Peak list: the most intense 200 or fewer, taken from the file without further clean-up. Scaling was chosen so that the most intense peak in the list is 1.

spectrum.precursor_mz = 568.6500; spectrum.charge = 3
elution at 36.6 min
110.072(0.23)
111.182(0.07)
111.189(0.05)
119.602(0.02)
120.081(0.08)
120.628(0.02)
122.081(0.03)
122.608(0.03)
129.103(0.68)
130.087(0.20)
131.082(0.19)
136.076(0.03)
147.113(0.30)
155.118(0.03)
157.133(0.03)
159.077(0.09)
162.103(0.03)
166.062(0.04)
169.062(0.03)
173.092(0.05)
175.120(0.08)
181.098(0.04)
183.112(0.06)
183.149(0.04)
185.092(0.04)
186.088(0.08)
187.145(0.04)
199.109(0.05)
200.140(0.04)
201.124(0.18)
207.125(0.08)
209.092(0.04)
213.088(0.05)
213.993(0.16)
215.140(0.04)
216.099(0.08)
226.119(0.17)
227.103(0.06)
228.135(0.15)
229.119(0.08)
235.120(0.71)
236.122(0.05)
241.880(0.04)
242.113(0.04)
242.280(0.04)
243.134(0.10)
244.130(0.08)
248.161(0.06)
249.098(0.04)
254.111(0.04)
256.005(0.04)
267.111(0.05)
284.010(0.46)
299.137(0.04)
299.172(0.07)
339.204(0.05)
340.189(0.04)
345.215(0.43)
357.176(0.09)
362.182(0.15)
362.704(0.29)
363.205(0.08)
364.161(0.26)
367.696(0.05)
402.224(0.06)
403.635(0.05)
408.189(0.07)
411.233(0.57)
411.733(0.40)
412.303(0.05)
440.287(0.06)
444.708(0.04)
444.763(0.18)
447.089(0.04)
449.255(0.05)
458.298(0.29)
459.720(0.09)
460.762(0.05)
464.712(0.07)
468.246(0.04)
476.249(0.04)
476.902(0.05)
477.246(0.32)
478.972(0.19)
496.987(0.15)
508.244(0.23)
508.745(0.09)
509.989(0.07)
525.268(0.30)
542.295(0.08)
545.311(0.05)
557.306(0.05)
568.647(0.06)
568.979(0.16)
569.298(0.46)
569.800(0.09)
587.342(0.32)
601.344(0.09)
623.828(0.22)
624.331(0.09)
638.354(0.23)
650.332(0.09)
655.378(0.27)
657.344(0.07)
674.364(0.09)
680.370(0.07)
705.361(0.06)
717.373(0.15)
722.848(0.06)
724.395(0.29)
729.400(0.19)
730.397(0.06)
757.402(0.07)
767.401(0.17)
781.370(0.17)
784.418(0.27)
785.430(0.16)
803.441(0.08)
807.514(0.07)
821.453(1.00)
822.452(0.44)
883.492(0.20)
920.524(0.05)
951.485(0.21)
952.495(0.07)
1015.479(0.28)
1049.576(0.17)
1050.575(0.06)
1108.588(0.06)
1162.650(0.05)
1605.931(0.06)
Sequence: KDLANLEVPHELPTK
Reliability: very high, 99%
Chemical formula: C76H126N20O24
Monoisotopic mass: 1702.9254 Da
Precursor error: +1.6 ppm
Explained intensity: 63%
Backbone bonds with an ion: 12 of 14
Assigned peaks: 147.113 [y1], 248.161 [y2], 345.215 [y3], 458.298 [y4], 587.342 [y5], 724.395 [y6], 362.704 [y6^2], 821.453 [y7], 411.233 [y7^2], 920.524 [y8], 460.762 [y8^2], 1049.576 [y9], 1162.650 [y10], 674.364 [y12^2], 244.130 [b2], 542.295 [b5], 655.378 [b6], 784.418 [b7], 883.492 [b8], 623.828 [b11^2], 680.370 [b12^2], 129.103 [y1-H2O], 130.087 [y1-NH3], 440.287 [y4-H2O], 803.441 [y7-H2O], 402.224 [y7-H2O^2], 226.119 [b2-H2O], 227.103 [b2-NH3], 339.204 [b3-H2O], 340.189 [b3-NH3], 525.268 [b5-NH3], 638.354 [b6-NH3], 767.401 [b7-NH3], 568.647 [prec^3], 181.098 [int PT-H2O], 186.088 [int AN], 199.109 [int PT], 200.140 [int NL-CO], 201.124 [int DL-CO], 207.125 [int PH-CO], 215.140 [int LE-CO], 228.135 [int NL], 229.119 [int DL], 235.120 [int PH], 243.134 [int LE], 249.098 [int HE-H2O], 267.111 [int HE], 299.172 [int LAN], 357.176 [int NLE], 364.161 [int PHE], 477.246 [int PHEL], 110.072 [immonium H], 236.122 [int PH+i], 363.205 [y6^2+i], 411.733 [y7^2+i], 624.331 [b11^2+i], 822.452 [y7+i], 1050.575 [y9+i]

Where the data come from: The sample comes from Homo sapiens. Proteins were subjected to digestion with trypsin. Dissociation method: HCD.